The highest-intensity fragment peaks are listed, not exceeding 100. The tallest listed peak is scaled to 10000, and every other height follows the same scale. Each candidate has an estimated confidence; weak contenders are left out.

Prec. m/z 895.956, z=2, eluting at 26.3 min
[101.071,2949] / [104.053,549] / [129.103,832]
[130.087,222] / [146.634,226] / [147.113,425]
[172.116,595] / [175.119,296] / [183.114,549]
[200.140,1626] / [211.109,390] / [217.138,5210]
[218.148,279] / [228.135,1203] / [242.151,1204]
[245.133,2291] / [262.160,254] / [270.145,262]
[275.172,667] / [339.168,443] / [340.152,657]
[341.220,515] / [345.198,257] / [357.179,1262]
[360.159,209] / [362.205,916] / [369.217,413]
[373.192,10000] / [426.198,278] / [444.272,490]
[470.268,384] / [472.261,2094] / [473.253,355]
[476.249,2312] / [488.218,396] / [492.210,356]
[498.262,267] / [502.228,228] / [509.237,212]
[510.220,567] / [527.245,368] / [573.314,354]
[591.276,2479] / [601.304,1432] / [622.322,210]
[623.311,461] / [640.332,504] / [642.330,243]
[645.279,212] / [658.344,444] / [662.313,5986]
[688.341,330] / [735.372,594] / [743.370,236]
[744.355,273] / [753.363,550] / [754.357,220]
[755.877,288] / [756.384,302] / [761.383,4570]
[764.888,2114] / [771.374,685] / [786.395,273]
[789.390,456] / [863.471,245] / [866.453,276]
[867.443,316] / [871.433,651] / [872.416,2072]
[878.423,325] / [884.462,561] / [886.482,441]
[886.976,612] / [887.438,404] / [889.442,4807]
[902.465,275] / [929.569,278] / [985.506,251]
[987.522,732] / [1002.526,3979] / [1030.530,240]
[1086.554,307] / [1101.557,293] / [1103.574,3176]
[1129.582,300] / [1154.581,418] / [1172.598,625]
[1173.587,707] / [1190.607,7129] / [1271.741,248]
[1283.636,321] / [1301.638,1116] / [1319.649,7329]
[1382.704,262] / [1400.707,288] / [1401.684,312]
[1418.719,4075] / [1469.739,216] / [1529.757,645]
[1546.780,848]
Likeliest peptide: MIQVESTLQVADNSGAK, confident
Mods: none; Molecular formula: C74H127N21O28S; Explained intensity: 84%; Bonds covered: 14 of 16; Species: Nitratidesulfovibrio vulgaris; Measured neutral mass: 1789.897 Da; Stretches of unproven order: M1-I2, G15-A16
Ions assigned:
147.113: y1
275.172: y3
362.205: y4
476.249: y5
591.276: y6
662.313: y7
761.383: y8
889.442: y9
1002.526: y10
1103.574: y11
1190.607: y12
1319.649: y13
1418.719: y14
1546.780: y15
245.133: b2
373.192: b3
472.261: b4
601.304: b5
688.341: b6
789.390: b7
902.465: b8
1030.530: b9
129.103: y1-H2O
130.087: y1-NH3
200.140: y2-H2O
743.370: y8-H2O
744.355: y8-NH3
871.433: y9-H2O
872.416: y9-NH3
985.506: y10-NH3
1086.554: y11-NH3
1172.598: y12-H2O
1173.587: y12-NH3
1301.638: y13-H2O
1400.707: y14-H2O
1401.684: y14-NH3
1529.757: y15-NH3
764.888: y15-H2O++
771.374: b7-H2O
884.462: b8-H2O
217.138: a2
345.198: a3
887.438: prec-NH3++
228.135: internal QV
242.151: internal IQ
339.168: internal QVE-H2O
341.220: internal IQV
357.179: internal QVE
101.071: imm(Q)
104.053: imm(M)

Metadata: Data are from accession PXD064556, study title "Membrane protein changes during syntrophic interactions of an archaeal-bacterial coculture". Organisms in this study: Nitratidesulfovibrio vulgaris str. Hildenborough and Methanococcus maripaludis S2. Sample conditions: material: whole cells; medium: CCMA medium, anaerobic, 37 °C; time: stationary phase. The proteins underwent trypsin digestion. Setup: Orbitrap Exploris 480, HCD.